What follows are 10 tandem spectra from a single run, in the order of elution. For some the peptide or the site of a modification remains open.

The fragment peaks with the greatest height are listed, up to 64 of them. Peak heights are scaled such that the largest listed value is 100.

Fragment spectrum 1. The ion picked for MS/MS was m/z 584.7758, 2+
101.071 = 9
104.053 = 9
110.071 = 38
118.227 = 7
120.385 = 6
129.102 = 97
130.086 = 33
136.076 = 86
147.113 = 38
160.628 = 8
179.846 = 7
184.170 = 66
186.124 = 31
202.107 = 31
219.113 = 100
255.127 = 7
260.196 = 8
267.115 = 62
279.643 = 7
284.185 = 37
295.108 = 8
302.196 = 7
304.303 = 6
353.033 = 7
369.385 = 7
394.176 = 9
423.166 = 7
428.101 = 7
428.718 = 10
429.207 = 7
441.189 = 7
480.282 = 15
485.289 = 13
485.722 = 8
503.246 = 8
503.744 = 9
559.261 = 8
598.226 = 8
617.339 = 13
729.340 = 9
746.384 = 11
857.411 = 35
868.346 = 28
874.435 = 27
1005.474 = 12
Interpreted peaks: {"147.113": "y1", "260.196": "y2", "480.282": "y4", "617.339": "y5", "746.384": "y6", "874.435": "y7", "1005.474": "y8", "503.246": "y8++", "295.108": "b2", "423.166": "b3", "129.102": "y1-H2O", "130.086": "y1-NH3", "857.411": "y7-NH3", "428.718": "y7-H2O++", "429.207": "y7-NH3++", "267.115": "a2", "101.071": "immonium Q", "104.053": "immonium M", "110.071": "immonium H", "136.076": "immonium Y", "503.744": "y8++ 13C"}
Sequence: YMQEHGYLK
Assignment confidence: 99%
Elemental formula: C53H77N13O15S
Calculated monoisotopic mass: 1167.5383 Da
Mass error: -1.1 ppm

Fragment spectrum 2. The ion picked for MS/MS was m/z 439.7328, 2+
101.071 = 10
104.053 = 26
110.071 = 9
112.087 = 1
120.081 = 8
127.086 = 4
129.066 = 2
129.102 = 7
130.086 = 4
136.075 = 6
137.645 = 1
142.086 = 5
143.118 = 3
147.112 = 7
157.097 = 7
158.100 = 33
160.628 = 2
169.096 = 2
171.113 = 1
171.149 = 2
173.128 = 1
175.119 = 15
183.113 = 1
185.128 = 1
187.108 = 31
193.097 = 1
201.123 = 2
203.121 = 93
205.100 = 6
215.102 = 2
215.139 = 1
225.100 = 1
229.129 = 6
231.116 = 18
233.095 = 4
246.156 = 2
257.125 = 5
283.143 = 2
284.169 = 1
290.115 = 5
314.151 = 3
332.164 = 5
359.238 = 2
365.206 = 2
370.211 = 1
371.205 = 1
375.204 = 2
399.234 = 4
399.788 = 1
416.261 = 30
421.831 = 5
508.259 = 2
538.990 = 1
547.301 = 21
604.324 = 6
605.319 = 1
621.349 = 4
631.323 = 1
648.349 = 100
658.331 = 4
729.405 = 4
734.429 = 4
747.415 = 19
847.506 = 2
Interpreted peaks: {"175.119": "y1", "246.156": "y2", "359.238": "y3", "416.261": "y4", "547.301": "y5", "648.349": "y6", "747.415": "y7", "231.116": "b2", "332.164": "b3", "229.129": "y2-NH3", "399.234": "y4-NH3", "631.323": "y6-NH3", "729.405": "y7-H2O", "365.206": "y7-H2O++", "314.151": "b3-H2O", "203.121": "a2", "143.118": "internal GI-CO", "171.113": "internal GI", "173.128": "internal VT-CO", "183.113": "internal VT-H2O", "185.128": "internal IA", "201.123": "internal VT", "205.100": "internal TM-CO", "233.095": "internal TM", "290.115": "internal TMG", "104.053": "immonium M", "112.087": "immonium R-NH3"}
Sequence: MVTMGIAR
Assignment confidence: 99%
Elemental formula: C36H67N11O10S2
Calculated monoisotopic mass: 877.4514 Da
Mass error: -0.4 ppm

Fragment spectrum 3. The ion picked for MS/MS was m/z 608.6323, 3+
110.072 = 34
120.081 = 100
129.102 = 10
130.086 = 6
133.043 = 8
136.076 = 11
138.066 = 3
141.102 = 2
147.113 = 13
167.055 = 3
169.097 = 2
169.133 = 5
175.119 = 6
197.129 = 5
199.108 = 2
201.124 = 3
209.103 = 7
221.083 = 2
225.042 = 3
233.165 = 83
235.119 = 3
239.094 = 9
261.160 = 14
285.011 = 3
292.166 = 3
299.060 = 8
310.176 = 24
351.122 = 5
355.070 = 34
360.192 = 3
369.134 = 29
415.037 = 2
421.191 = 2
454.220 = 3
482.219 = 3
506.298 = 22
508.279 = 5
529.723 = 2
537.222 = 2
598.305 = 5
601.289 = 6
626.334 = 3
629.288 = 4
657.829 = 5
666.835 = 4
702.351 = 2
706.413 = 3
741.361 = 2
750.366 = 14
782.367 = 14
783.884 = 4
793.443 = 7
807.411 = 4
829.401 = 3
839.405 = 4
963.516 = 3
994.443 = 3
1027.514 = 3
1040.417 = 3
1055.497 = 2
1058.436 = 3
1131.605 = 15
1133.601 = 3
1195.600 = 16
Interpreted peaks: {"147.113": "y1", "310.176": "y2", "506.298": "y4", "706.413": "y6", "793.443": "y7", "1027.514": "y9", "1195.600": "y11", "598.305": "y11++", "666.835": "y12++", "702.351": "y13++", "782.367": "y14++", "261.160": "b2", "421.191": "b3", "629.288": "b5", "129.102": "y1-H2O", "130.086": "y1-NH3", "292.166": "y2-H2O", "963.516": "y9-CH4SO", "1131.605": "y11-CH4SO", "657.829": "y12-H2O++", "750.366": "y14-CH4SO++", "233.165": "a2", "601.289": "a5", "141.102": "internal PA-CO", "169.097": "internal PA", "169.133": "internal PV-CO", "197.129": "internal PV", "199.108": "internal TP", "201.124": "internal VT", "209.103": "internal AH", "235.119": "internal HP", "360.192": "internal PVY", "369.134": "internal C[+57.0215]AH", "482.219": "internal IC[+57.0215]AH", "110.072": "immonium H", "120.081": "immonium F", "133.043": "immonium C(cam)", "136.076": "immonium Y"}
Sequence: FIC[+57.0215]AHPASM[+15.9949]SVTPVYK
Assignment confidence: 99%
Elemental formula: C82H126N20O23S2
Calculated monoisotopic mass: 1822.8746 Da
Mass error: +0.3 ppm

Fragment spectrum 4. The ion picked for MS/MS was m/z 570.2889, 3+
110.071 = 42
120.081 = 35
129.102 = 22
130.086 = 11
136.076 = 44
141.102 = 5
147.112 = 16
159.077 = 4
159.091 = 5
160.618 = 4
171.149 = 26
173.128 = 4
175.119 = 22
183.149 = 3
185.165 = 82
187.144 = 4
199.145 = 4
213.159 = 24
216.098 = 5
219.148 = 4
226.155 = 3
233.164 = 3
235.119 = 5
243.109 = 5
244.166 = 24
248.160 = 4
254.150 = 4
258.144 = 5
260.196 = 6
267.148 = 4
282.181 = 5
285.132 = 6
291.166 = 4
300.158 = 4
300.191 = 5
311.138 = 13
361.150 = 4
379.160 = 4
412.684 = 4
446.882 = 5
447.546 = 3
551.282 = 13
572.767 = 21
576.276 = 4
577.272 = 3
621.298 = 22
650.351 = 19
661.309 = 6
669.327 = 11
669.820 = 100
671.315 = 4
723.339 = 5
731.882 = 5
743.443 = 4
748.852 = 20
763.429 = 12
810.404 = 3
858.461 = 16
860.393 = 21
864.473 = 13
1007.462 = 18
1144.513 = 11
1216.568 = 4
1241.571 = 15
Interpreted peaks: {"175.119": "y1", "576.276": "y5", "723.339": "y6", "860.393": "y7", "1007.462": "y8", "1144.513": "y9", "572.767": "y9++", "1241.571": "y10", "621.298": "y10++", "669.820": "y11++", "748.852": "y13++", "213.159": "b2", "300.191": "b3", "661.309": "y11-NH3++", "282.181": "b3-H2O", "185.165": "a2", "159.077": "internal SA", "235.119": "internal PH", "285.132": "internal HF", "110.071": "immonium H", "120.081": "immonium F"}
Sequence: VLSAPPHFHFGQTN[+0.9840]R
Assignment confidence: 75%
Lower-ranked matches: VLSAPPHFHFGQ[+0.9840]TNR (20%)
These differ only in where the modification sits.

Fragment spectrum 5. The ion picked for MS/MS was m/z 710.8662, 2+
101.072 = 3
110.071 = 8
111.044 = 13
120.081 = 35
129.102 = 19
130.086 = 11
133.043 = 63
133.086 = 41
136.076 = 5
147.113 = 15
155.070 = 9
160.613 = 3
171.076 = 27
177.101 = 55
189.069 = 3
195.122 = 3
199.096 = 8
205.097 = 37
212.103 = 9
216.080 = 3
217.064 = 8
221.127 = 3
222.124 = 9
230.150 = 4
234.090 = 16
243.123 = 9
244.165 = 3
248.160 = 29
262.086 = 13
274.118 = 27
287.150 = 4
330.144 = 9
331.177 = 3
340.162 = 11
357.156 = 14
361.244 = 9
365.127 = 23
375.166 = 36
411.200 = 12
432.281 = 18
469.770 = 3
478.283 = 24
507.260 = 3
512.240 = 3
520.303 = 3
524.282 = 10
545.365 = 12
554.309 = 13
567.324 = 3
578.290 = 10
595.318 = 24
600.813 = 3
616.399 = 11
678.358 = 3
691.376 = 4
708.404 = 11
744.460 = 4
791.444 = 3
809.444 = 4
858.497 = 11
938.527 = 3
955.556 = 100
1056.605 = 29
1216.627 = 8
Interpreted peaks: {"147.113": "y1", "248.160": "y2", "361.244": "y3", "432.281": "y4", "545.365": "y5", "616.399": "y6", "744.460": "y7", "858.497": "y8", "955.556": "y9", "478.283": "y9++", "1056.605": "y10", "1216.627": "y11", "205.097": "b2", "365.127": "b3", "129.102": "y1-H2O", "130.086": "y1-NH3", "230.150": "y2-H2O", "938.527": "y9-NH3", "469.770": "y9-NH3++", "177.101": "a2", "212.103": "internal PN", "234.090": "internal C[+57.0215]T-CO", "262.086": "internal C[+57.0215]T", "340.162": "internal PNQ", "411.200": "internal PNQA", "524.282": "internal PNQAL", "595.318": "internal PNQALA", "101.072": "immonium Q", "120.081": "immonium F", "133.043": "immonium C(cam)"}
Sequence: GFC[+57.0215]TPNQALAITK
Assignment confidence: 99%
Elemental formula: C62H101N17O19S
Calculated monoisotopic mass: 1419.7180 Da
Mass error: -0.1 ppm

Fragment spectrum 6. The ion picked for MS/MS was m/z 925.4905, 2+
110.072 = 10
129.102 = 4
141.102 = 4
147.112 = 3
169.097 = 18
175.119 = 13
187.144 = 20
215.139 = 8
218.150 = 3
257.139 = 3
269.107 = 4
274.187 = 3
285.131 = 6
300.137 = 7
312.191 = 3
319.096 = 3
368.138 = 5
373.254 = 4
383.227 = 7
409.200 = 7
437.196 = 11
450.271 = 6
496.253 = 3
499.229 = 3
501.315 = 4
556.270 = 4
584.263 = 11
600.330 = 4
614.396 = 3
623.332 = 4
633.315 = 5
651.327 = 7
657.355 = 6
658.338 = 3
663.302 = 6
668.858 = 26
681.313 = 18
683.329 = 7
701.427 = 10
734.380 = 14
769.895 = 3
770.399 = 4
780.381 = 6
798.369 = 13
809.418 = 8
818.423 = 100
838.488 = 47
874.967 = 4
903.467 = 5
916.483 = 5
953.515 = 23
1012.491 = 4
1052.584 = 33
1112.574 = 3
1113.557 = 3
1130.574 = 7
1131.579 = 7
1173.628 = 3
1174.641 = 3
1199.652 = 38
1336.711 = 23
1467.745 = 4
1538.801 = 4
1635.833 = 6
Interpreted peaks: {"175.119": "y1", "274.187": "y2", "373.254": "y3", "501.315": "y4", "614.396": "y5", "701.427": "y6", "838.488": "y7", "953.515": "y8", "1052.584": "y9", "1199.652": "y10", "600.330": "y10++", "1336.711": "y11", "668.858": "y11++", "1467.745": "y12", "734.380": "y12++", "1538.801": "y13", "769.895": "y13++", "1635.833": "y14", "818.423": "y14++", "874.967": "y15++", "215.139": "b2", "312.191": "b3", "383.227": "b4", "651.327": "b6", "1012.491": "b9", "809.418": "y14-H2O++", "496.253": "b5-H2O", "633.315": "b6-H2O", "780.381": "b7-H2O", "187.144": "a2", "623.332": "a6", "916.483": "parent-H2O++", "141.102": "internal PA-CO", "169.097": "internal PA", "269.107": "internal MH", "300.137": "internal PAM", "437.196": "internal PAMH", "499.229": "internal HFVD", "584.263": "internal PAMHF", "683.329": "internal PAMHFV", "110.072": "immonium H", "770.399": "y13++ 13C"}
Sequence: TLPAMHFVDHSLQVVR
Assignment confidence: 99%
Elemental formula: C83H132N24O22S
Calculated monoisotopic mass: 1848.9669 Da
Mass error: -0.2 ppm

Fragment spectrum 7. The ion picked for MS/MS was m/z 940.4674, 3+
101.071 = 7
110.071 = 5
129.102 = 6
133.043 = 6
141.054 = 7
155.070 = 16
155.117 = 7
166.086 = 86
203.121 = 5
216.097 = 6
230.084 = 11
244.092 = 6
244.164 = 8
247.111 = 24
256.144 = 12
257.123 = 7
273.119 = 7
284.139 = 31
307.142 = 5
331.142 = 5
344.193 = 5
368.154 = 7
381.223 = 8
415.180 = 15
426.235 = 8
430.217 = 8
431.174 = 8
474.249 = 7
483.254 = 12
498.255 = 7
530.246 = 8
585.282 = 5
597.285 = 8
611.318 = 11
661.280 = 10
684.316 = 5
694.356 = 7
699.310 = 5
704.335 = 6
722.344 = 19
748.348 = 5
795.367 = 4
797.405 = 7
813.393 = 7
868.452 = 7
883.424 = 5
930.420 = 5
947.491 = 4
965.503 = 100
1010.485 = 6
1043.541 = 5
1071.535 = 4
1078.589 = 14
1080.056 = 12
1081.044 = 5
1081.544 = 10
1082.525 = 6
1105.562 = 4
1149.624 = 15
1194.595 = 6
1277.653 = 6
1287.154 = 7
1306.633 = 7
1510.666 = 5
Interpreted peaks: {"244.164": "y2", "381.223": "y3", "611.318": "y5", "868.452": "y8", "965.503": "y9", "483.254": "y9++", "1078.589": "y10", "1149.624": "y11", "1080.056": "y20++", "1287.154": "y23++", "247.111": "b2", "530.246": "b4", "661.280": "b5", "930.420": "b8", "129.102": "y1-H2O", "947.491": "y9-H2O", "474.249": "y9-H2O++", "1071.535": "y20-NH3++", "597.285": "b5-CH4SO", "368.154": "internal TEH", "415.180": "internal PWM", "431.174": "internal M[+15.9949]PW", "498.255": "internal PTALD", "684.316": "internal PWMPTA", "101.071": "immonium Q", "110.071": "immonium H"}
Sequence: VM[+15.9949]PWMPTALDQQQQALPGTVTEHPK
Assignment confidence: 90%
Elemental formula: C124H195N33O38S2
Calculated monoisotopic mass: 2818.3782 Da
Mass error: +0.8 ppm

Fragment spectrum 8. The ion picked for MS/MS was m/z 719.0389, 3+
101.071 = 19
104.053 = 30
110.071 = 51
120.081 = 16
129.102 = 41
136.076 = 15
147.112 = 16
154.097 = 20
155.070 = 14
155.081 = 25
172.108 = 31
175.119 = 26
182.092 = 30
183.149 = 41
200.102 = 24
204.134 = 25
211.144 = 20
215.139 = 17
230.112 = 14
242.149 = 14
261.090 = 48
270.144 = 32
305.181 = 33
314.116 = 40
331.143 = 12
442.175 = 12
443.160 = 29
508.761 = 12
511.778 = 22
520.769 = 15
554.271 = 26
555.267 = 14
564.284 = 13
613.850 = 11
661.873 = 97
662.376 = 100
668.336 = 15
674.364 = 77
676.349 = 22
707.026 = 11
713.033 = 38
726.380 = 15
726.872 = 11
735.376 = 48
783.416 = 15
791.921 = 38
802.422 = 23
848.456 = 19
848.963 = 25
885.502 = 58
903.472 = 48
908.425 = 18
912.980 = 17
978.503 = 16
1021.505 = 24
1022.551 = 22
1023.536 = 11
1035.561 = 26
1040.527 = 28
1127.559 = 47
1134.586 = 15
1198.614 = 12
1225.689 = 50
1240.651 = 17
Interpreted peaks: {"175.119": "y1", "182.092": "y3++", "674.364": "y6", "802.422": "y7", "903.472": "y8", "1040.527": "y9", "520.769": "y9++", "1127.559": "y10", "564.284": "y10++", "1240.651": "y11", "735.376": "y13++", "791.921": "y14++", "848.456": "y15++", "912.980": "y16++", "978.503": "y17++", "200.102": "b2", "331.143": "b3", "676.349": "y12-NH3++", "726.380": "y13-H2O++", "726.872": "y13-NH3++", "783.416": "y14-NH3++", "314.116": "b3-NH3", "442.175": "b4-H2O", "443.160": "b4-NH3", "668.336": "b6-H2O", "101.071": "a1", "172.108": "a2", "713.033": "parent-H2O+++", "215.139": "internal LT", "230.112": "internal TQ", "242.149": "internal QL", "261.090": "internal ME", "104.053": "immonium M", "110.071": "immonium H", "848.963": "y15++ 13C"}
Sequence: QAMEILTQLSHTQPTLGMR
Assignment confidence: 99%
Elemental formula: C91H155N27O29S2
Calculated monoisotopic mass: 2154.0925 Da
Mass error: +1.1 ppm

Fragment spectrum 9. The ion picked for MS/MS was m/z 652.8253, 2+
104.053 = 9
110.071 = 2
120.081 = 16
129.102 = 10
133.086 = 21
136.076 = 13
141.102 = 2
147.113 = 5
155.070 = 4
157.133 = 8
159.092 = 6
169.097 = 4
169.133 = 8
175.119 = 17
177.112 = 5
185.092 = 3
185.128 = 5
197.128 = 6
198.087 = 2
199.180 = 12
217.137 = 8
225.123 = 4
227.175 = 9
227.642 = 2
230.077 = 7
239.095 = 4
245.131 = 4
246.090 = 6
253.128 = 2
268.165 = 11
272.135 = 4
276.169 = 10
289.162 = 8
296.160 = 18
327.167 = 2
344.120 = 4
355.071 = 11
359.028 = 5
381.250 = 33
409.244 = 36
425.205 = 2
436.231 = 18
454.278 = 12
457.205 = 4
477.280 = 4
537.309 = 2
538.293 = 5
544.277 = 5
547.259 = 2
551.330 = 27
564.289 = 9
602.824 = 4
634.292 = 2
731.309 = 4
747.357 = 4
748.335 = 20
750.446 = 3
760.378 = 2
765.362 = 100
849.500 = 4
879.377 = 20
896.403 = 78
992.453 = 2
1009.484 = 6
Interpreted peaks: {"175.119": "y1", "289.162": "y2", "436.231": "y3", "564.289": "y4", "765.362": "y6", "896.403": "y7", "1009.484": "y8", "225.123": "b2", "296.160": "b3", "409.244": "b4", "272.135": "y2-NH3", "547.259": "y4-NH3", "634.292": "y5-NH3", "747.357": "y6-H2O", "748.335": "y6-NH3", "879.377": "y7-NH3", "992.453": "y8-NH3", "197.128": "a2", "268.165": "a3", "381.250": "a4", "157.133": "internal LA-CO", "185.128": "internal LA", "217.137": "internal LM-CO", "245.131": "internal LM", "246.090": "internal MN", "104.053": "immonium M", "120.081": "immonium F"}
Sequence: [-17.0265]-QLALMNSQFNR
Assignment confidence: 99%
Elemental formula: C56H89N17O17S
Calculated monoisotopic mass: 1303.6343 Da
Mass error: +1.3 ppm

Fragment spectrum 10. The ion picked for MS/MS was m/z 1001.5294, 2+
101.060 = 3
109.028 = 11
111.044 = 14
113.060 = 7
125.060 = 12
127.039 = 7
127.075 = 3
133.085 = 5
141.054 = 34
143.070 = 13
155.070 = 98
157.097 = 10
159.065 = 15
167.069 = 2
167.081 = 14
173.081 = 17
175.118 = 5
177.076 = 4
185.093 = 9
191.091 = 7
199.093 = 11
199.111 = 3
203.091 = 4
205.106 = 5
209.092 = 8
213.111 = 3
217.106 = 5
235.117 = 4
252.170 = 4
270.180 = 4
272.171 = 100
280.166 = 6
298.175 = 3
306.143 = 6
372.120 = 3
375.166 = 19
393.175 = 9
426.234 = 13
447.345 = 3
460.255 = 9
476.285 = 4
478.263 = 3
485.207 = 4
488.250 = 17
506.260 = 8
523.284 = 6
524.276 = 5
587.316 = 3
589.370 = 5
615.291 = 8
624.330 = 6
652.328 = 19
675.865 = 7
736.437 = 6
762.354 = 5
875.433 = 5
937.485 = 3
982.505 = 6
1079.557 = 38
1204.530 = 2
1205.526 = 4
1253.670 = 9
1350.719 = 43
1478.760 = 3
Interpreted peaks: {"175.118": "y1", "272.171": "y2", "615.291": "y5", "762.354": "y6", "875.433": "y7", "1253.670": "y11", "1350.719": "y12", "675.865": "y12++", "1478.760": "y13", "524.276": "b5", "652.328": "b6", "209.092": "b2-H2O", "306.143": "b3-H2O", "393.175": "b4-H2O", "506.260": "b5-H2O", "199.111": "a2", "624.330": "a6", "280.166": "internal PSL-H2O", "298.175": "internal PSL", "426.234": "internal PSLQ", "476.285": "internal PPPAL", "523.284": "internal PPSLQ", "589.370": "internal PPPALL"}
Sequence: EPPSLQPPPALLFPMDPR
Assignment confidence: 90%
Elemental formula: C93H144N22O25S
Calculated monoisotopic mass: 2001.0394 Da
Mass error: +2.4 ppm

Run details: Organism: Homo sapiens. Recorded for this sample: material: ejaculated spermatozoa. The protein sample was treated with trypsin for digestion. Tandem mass spectra were obtained by HCD.